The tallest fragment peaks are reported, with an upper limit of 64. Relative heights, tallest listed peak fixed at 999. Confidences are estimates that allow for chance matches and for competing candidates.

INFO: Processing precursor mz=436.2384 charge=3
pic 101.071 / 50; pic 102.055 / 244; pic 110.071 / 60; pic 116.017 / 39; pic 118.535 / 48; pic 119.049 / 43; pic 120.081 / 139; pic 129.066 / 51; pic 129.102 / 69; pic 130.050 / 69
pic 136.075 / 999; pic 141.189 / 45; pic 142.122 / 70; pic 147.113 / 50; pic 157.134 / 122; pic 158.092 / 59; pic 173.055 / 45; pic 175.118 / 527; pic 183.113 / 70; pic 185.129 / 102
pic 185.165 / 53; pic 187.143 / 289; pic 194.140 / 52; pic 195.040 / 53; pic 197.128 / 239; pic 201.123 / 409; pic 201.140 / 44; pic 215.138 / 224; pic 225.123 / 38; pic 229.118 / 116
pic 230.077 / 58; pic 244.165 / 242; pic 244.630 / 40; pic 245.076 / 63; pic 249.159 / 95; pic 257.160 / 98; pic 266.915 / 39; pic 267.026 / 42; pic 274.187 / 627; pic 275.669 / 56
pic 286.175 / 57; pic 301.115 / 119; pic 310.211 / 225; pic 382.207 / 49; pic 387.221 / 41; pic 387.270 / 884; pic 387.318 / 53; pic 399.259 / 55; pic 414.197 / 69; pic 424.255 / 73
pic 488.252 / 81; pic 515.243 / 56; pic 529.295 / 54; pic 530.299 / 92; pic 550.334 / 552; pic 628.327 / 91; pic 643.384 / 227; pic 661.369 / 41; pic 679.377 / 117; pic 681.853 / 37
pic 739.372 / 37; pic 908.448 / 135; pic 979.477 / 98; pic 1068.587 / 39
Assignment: ITLAGGDEYIVR
Confidence in the match: high
Close rivals: none close
Elemental formula: C58H95N15O19
Monoisotopic mass: 1305.6929 Da
Precursor error: +0.4 ppm
Intensity explained: 69%
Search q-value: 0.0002
Protein match: Ketol-acid reductoisomerase, chloroplastic (Mp_1g12950, A0AAF6APK1)
Residues: 99-110
Taxon: Marchantia polymorpha
Measured neutral mass: 1305.693 Da
Residues whose order the peaks leave open: I1-T2, G5-D7
What each peak is:
mz,ion
101.071,int. AG-CO
102.055,imm E
129.066,int. AG
136.075,imm Y
157.134,int. LA-CO
158.092,y1-NH3
173.055,int. GD
175.118,y1
185.129,int. LA
187.143,a2
194.140,y3++
197.128,b2-H2O
215.138,b2
230.077,int. GGD
245.076,int. DE
257.160,y2-NH3
274.187,y2
275.669,y4++
286.175,int. TLA
301.115,int. AGGD
310.211,b3-H2O
387.270,y3
399.259,b4
550.334,y4
628.327,b7
661.369,y5-H2O
679.377,y5
908.448,y8
979.477,y9

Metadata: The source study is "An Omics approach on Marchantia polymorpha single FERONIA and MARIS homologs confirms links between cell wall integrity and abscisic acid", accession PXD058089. The origin of the sample is Marchantia polymorpha. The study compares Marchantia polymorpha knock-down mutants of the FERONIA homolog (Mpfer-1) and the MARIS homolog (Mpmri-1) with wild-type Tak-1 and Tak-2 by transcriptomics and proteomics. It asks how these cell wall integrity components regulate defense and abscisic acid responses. Sample details: run type: fraction series; material: thallus with rhizoids; pooled conditions: Tak-1, Tak-2, Mpfer-1, Mpmri-1; extract: strong cation exchange fractionation; fraction: SCX fraction 6. Protease used: trypsin. Recorded with HCD fragmentation (instrument: Q Exactive Plus).